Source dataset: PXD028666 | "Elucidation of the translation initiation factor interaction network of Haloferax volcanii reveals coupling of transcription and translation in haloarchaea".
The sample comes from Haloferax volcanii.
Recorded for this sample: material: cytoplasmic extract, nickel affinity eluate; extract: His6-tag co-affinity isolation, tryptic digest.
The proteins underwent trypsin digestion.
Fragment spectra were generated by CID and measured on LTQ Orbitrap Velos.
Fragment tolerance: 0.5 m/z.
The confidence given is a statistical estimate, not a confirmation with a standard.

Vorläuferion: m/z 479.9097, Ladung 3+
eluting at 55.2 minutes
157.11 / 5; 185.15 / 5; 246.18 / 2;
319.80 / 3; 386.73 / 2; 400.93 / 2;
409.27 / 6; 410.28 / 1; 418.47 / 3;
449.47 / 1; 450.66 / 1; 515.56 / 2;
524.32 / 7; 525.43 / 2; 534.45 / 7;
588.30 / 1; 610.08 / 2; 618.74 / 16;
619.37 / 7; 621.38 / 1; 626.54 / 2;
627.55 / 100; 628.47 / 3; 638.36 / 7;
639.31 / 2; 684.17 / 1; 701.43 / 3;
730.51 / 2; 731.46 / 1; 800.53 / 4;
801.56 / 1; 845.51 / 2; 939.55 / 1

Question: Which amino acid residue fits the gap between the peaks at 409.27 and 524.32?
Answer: Gap of 115.05 observed, consistent with residue mass 115.03 for aspartate (D).

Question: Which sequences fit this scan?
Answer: ALWKSDVNDYAR
Conf.: confident, 99%

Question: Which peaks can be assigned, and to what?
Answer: 246.18 y2, 409.27 y3, 524.32 y4, 638.36 y5, 319.80 y5^2, 939.55 y8, 534.45 y9^2, 627.55 y10^2, 185.15 b2, 701.43 b6, 800.53 b7, 618.74 y10-H2O^2 or y10-NH3^2, 410.28 y3 13C, 639.31 y5 13C, 801.56 b7 13C

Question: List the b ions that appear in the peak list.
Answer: b2, b6 and b7.

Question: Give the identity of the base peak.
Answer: The ion y10^2 accounts for m/z 627.55: the last 10 residues (WKSDVNDYAR), charge 2+.

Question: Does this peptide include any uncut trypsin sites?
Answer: Cleavage did not occur after K4; the total is 1.